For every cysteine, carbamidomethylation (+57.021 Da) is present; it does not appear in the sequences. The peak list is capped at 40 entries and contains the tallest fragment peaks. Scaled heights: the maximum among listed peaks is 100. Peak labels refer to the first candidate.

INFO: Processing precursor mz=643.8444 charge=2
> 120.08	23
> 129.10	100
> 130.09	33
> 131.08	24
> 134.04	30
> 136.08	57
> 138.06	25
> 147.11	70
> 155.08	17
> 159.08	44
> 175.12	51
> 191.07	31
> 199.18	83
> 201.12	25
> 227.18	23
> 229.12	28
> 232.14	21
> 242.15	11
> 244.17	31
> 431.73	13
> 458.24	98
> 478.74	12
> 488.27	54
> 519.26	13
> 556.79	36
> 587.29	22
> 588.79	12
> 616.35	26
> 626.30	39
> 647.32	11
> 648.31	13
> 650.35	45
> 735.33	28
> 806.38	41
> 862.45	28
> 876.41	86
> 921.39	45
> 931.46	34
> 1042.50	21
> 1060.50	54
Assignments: 147.11 y1, 650.35 y5, 931.46 y8, 1060.50 y9, 587.29 y10^2+, 227.18 b2, 129.10 y1-18, 130.09 y1-17, 1042.50 y9-18, 199.18 a2, 136.08 imm(Y)
Proposed sequence: IIESGHPDYKK
Confidence: firm
Other contenders: none
Modified residues: none
Elemental formula: C58H91N15O18
Matched intensity: 37%
Bond coverage: 5 of 10
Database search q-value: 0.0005
Measured neutral mass: 1285.674 Da

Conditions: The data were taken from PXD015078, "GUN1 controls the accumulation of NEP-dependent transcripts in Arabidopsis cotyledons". The sample under study is from Arabidopsis thaliana. Sample conditions: strain: Col-0; genotype: wild type; material: seedlings (cotyledons); treatment: none (no lincomycin); time: 6 days after sowing; extract: soluble protein fraction. The protein sample was treated with trypsin for digestion. The data come from Q Exactive.